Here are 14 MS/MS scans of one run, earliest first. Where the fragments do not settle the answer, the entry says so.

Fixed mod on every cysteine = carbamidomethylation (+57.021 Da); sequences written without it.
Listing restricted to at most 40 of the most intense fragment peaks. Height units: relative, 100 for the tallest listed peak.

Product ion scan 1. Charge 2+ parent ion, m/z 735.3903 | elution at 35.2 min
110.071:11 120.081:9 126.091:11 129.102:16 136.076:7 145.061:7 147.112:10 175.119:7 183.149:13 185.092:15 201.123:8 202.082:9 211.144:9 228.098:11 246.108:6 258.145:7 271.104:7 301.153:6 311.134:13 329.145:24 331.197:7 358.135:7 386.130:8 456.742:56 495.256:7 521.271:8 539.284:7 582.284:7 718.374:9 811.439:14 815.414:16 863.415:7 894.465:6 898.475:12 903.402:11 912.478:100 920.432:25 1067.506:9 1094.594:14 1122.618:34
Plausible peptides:
1. SGTTPLPPGAATSPSK isolated at M+1, 0.99
Fragment ions: 147.112: y1+, 331.197: y3+, 718.374: y8+, 912.478: y10+, 456.742: y10++, 1122.618: y12+, 145.061: b2+, 246.108: b3+, 129.102: y1-H2O+, 894.465: y10-H2O+, 228.098: b3-H2O+, 329.145: b4-H2O+, 539.284: b6-H2O+, 183.149: internal PL-CO, 185.092: internal SP, 211.144: internal PL, 301.153: internal GAAT, 495.256: internal PPGAAT

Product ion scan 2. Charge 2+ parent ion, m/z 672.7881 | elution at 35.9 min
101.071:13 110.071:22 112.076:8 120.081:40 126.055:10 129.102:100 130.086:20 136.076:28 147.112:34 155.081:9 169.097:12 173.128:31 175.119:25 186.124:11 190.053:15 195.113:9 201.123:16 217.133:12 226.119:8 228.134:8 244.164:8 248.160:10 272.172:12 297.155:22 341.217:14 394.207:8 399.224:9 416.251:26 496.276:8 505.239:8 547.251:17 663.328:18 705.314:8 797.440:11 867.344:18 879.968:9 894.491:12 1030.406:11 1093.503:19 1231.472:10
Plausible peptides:
1. ISNYGW(+31.99)DQSDK, 0.80
2. something unlisted, 0.20
Fragment ions: 147.112: y1+, 867.344: y7+, 1030.406: y8+, 1231.472: y10+, 201.123: b2+, 129.102: y1-H2O+, 130.086: y1-NH3+, 297.155: b3-H2O+, 173.128: a2+, 101.071: imm(Q), 136.076: imm(Y)

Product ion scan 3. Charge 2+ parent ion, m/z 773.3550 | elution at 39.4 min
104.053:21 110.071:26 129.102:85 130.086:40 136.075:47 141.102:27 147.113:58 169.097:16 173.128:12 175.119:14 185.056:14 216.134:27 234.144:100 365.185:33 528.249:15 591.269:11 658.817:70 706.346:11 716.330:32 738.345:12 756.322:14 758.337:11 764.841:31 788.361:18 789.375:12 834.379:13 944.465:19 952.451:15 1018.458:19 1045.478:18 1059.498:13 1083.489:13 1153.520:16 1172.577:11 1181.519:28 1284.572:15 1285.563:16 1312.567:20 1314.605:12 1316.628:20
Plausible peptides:
1. NN(+0.98)GSLDRPYYMSK, 0.98
Fragment ions: 147.113: y1+, 234.144: y2+, 365.185: y3+, 528.249: y4+, 788.361: y6+, 944.465: y7+, 1059.498: y8+, 1172.577: y9+, 1316.628: y11+, 658.817: y11++, 716.330: y12++, 758.337: b7+, 1018.458: b9+, 1181.519: b10+, 591.269: b10++, 1312.567: b11+, 129.102: y1-H2O+, 130.086: y1-NH3+, 216.134: y2-H2O+, 1153.520: a10+, 1284.572: a11+, 764.841: precursor-NH3++, 104.053: imm(M), 136.075: imm(Y)

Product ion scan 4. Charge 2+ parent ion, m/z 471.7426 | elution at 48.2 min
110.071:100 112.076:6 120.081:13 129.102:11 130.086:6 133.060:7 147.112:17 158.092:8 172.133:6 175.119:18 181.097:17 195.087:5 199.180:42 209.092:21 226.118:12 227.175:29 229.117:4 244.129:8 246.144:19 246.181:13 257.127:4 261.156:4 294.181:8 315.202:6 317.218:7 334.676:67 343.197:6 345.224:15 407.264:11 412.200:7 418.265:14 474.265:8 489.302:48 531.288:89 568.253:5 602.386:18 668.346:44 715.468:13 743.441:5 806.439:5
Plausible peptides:
1. (+27.99)-FVHGEGLR, 0.80
2. something unlisted, 0.20
Fragment ions: 175.119: y1+, 345.224: y3+, 474.265: y4+, 531.288: y5+, 668.346: y6+, 334.676: y6++, 412.200: b3+, 158.092: y1-NH3+, 257.127: b2-H2O+, 195.087: internal HG, 110.071: imm(H), 120.081: imm(F)

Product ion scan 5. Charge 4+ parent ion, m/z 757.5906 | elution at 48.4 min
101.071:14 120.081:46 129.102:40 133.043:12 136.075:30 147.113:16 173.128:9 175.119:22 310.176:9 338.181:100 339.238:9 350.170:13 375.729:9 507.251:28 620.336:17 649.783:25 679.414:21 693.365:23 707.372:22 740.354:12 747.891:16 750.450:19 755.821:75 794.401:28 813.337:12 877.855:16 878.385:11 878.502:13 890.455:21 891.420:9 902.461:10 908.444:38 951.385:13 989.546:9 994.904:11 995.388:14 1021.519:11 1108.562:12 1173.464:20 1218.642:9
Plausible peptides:
1. KPLPTAAAQCSFEDPDSAVDDRDSDYR isolated at M+1, 0.90
Fragment ions: 175.119: y1+, 338.181: y2+, 649.783: y11++, 755.821: y13++, 813.337: y14++, 877.855: y15++, 951.385: y16++, 994.904: y17++, 339.238: b3+, 679.414: b7+, 750.450: b8+, 375.729: b8++, 878.502: b9+, 1021.519: b10-NH3+, 101.071: imm(Q), 120.081: imm(F), 133.043: imm(C(cam)), 136.075: imm(Y)

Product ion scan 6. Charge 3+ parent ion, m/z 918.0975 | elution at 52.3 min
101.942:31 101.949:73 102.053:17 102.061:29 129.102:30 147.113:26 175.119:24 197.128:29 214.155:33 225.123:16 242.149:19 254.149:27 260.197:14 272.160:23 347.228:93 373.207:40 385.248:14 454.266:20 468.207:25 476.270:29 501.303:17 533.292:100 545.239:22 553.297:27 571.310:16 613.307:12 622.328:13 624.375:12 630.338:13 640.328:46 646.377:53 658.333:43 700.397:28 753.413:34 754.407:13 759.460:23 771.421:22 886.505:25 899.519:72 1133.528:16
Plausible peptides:
1. QLEDPNGSFSNAEM(+15.99)SELSVAQKPEK isolated at M+1, 0.85
2. something unlisted, 0.15
Fragment ions: 147.113: y1+, 373.207: y3+, 501.303: y4+, 700.397: y6+, 886.505: y8+, 1133.528: y21++, 242.149: b2+, 129.102: y1-H2O+, 225.123: b2-NH3+, 468.207: b4-H2O+, 214.155: a2+, 102.053: imm(E)

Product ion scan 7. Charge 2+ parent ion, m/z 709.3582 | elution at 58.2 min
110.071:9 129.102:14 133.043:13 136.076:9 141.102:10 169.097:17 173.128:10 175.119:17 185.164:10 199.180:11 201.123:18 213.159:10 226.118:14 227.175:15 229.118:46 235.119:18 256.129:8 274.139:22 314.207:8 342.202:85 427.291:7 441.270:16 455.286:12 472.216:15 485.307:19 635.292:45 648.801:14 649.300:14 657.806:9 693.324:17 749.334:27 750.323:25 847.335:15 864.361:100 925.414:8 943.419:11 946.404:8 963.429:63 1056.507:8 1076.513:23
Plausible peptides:
1. IDILVNN(+0.98)GGMSQR, 0.95
Fragment ions: 175.119: y1+, 635.292: y6+, 750.323: y7+, 864.361: y8+, 963.429: y9+, 1076.513: y10+, 229.118: b2+, 342.202: b3+, 455.286: b4+, 847.335: y8-NH3+, 946.404: y9-NH3+, 201.123: a2+, 314.207: a3+, 427.291: a4+, 185.164: internal LV-CO, 199.180: internal IL-CO, 213.159: internal LV, 227.175: internal IL, 441.270: internal DILV

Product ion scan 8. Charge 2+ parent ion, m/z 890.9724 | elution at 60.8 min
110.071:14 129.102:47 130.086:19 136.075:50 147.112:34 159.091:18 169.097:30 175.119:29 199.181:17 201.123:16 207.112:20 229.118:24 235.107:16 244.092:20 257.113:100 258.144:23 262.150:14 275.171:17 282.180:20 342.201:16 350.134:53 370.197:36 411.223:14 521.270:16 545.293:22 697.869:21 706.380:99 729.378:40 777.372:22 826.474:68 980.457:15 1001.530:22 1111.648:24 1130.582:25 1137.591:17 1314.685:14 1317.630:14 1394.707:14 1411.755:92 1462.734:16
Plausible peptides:
1. (+27.99)-EVLPALENNKEQIQK, 0.90
Fragment ions: 147.112: y1+, 275.171: y2+, 1001.530: y8+, 1130.582: y9+, 1314.685: y11+, 1411.755: y12+, 706.380: y12++, 257.113: b2+, 370.197: b3+, 129.102: y1-H2O+, 130.086: y1-NH3+, 258.144: y2-NH3+, 1394.707: y12-NH3+, 697.869: y12-NH3++, 229.118: a2+, 342.201: a3+, 169.097: internal PA, 244.092: internal EN, 282.180: internal LPA, 411.223: internal PALE

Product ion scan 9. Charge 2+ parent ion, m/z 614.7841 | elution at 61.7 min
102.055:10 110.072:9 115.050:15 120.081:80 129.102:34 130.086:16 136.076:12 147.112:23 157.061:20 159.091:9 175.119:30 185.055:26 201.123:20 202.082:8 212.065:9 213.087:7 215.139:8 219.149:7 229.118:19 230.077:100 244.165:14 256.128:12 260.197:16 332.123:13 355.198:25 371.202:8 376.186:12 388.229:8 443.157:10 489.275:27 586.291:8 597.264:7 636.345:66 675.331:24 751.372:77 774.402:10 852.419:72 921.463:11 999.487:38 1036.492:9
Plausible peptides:
1. NN(+0.98)FTDFTNVR, 0.60
2. N(+0.98)NFTDFTNVR, 0.35
Fragment ions (first sequence): 175.119: y1+, 388.229: y3+, 489.275: y4+, 636.345: y5+, 751.372: y6+, 376.186: y6++, 852.419: y7+, 999.487: y8+, 230.077: b2+, 371.202: y3-NH3+, 212.065: b2-H2O+, 202.082: a2+, 120.081: imm(F)

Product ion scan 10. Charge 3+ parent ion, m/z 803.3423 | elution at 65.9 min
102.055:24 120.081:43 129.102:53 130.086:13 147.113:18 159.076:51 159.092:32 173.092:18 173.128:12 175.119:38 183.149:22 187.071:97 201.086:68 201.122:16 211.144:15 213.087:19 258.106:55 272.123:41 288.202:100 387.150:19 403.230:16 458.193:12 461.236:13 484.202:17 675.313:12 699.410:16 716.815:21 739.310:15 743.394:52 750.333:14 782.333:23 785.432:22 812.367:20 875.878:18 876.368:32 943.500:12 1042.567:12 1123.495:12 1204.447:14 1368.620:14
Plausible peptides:
1. DAAEAEAWMGEQELHMM(+15.99)GQEK isolated at M+1, 0.55
2. DAAEAEAWMGEQELHM(+15.99)MGQEK isolated at M+1, 0.45
Fragment ions (first sequence): 147.113: y1+, 461.236: y4+, 739.310: y6+, 876.368: y7+, 716.815: y12++, 782.333: y13++, 187.071: b2+, 258.106: b3+, 387.150: b4+, 458.193: b5+, 129.102: y1-H2O+, 130.086: y1-NH3+, 675.313: y6-CH4SO+, 812.367: y7-CH4SO+, 1368.620: y12-CH4SO+, 750.333: y13-CH4SO++, 159.076: a2+, 272.123: internal AAE, 102.055: imm(E), 159.092: imm(W)

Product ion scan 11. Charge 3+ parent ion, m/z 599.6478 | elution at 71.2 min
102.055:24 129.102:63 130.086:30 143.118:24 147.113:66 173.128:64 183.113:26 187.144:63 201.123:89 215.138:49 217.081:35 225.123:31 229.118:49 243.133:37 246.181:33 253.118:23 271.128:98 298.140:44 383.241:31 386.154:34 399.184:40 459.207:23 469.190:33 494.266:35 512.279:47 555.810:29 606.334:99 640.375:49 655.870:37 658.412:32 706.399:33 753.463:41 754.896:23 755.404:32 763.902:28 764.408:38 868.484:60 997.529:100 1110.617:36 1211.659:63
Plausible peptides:
1. (+27.99)-ELDTVTLEDIKEHVK, 0.75
2. something unlisted, 0.25
Fragment ions: 147.113: y1+, 246.181: y2+, 383.241: y3+, 512.279: y4+, 640.375: y5+, 753.463: y6+, 868.484: y7+, 997.529: y8+, 1110.617: y9+, 555.810: y9++, 1211.659: y10+, 606.334: y10++, 655.870: y11++, 706.399: y12++, 763.902: y13++, 271.128: b2+, 386.154: b3+, 129.102: y1-H2O+, 130.086: y1-NH3+, 494.266: y4-H2O+, 754.896: y13-H2O++, 755.404: y13-NH3++, 253.118: b2-H2O+, 469.190: b4-H2O+, 243.133: a2+, 173.128: internal TV-CO, 183.113: internal TV-H2O, 187.144: internal TL-CO, 201.123: internal TV, 215.138: internal TL, 217.081: internal DT, 229.118: internal LD, 459.207: internal TLED, 102.055: imm(E), 764.408: y13++ isotope

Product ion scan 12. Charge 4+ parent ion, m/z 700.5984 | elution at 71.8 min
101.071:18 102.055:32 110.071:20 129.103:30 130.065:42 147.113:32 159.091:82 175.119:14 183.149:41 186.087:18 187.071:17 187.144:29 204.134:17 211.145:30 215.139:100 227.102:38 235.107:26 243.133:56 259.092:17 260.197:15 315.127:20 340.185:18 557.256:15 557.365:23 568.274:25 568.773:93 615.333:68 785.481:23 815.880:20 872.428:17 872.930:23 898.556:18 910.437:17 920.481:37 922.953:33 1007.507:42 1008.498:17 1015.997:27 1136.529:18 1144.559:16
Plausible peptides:
1. LEQGEPLWTLEDEIHSPAHPEIEK isolated at M+2, 0.90
Fragment ions: 147.113: y1+, 615.333: y5+, 920.481: y8+, 1007.507: y9+, 1144.559: y10+, 815.880: y14++, 872.428: y15++, 922.953: y16++, 1015.997: y17++, 243.133: b2+, 557.256: b5+, 129.103: y1-H2O+, 215.139: a2+, 183.149: internal PL-CO, 186.087: internal QG, 187.071: internal GE, 211.145: internal PL, 227.102: internal EP, 315.127: internal EQG, 340.185: internal EPL, 101.071: imm(Q), 102.055: imm(E), 110.071: imm(H), 159.091: imm(W), 872.930: y15++ isotope

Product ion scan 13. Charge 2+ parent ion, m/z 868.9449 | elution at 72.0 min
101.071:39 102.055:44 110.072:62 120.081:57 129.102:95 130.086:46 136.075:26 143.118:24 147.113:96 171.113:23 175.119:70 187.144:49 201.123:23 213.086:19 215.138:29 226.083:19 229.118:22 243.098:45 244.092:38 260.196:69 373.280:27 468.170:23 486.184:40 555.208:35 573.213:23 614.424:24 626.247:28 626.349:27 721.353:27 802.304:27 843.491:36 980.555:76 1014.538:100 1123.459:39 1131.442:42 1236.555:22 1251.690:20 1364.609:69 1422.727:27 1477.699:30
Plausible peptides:
1. (+27.99)-VDQDSALHNDLQILK, 0.80
2. something unlisted, 0.20
Fragment ions: 147.113: y1+, 260.196: y2+, 373.280: y3+, 614.424: y5+, 843.491: y7+, 980.555: y8+, 1251.690: y11+, 626.349: y11++, 243.098: b2+, 486.184: b4+, 573.213: b5+, 1123.459: b10+, 1236.555: b11+, 1364.609: b12+, 1477.699: b13+, 129.102: y1-H2O+, 130.086: y1-NH3+, 468.170: b4-H2O+, 555.208: b5-H2O+, 626.247: b6-H2O+, 201.123: internal DL-CO, 229.118: internal DL, 244.092: internal DQ, 101.071: imm(Q), 110.072: imm(H)

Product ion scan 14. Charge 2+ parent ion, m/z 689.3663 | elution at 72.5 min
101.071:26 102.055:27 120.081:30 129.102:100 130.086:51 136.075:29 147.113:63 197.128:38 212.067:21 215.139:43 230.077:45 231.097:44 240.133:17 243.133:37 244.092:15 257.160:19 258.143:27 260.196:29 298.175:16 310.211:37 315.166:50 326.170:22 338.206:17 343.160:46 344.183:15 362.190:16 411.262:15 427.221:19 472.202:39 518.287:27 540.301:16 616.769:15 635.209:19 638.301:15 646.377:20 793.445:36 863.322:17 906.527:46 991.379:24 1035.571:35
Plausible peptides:
1. (+27.99)-SNLELFKEELK, 0.90
Fragment ions: 147.113: y1+, 260.196: y2+, 518.287: y4+, 646.377: y5+, 793.445: y6+, 906.527: y7+, 1035.571: y8+, 230.077: b2+, 343.160: b3+, 472.202: b4+, 129.102: y1-H2O+, 130.086: y1-NH3+, 212.067: b2-H2O+, 315.166: a3+, 215.139: internal LE-CO, 240.133: internal KE-H2O, 243.133: internal LE, 258.143: internal KE, 102.055: imm(E), 120.081: imm(F)

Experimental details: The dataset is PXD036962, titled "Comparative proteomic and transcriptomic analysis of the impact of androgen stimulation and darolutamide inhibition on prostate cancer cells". The sample was prepared from Homo sapiens. Sample details: strain: VCaP; material: prostate cancer cell line. Cleavage enzyme: trypsin. MS/MS on Q Exactive Plus, fragmentation by HCD.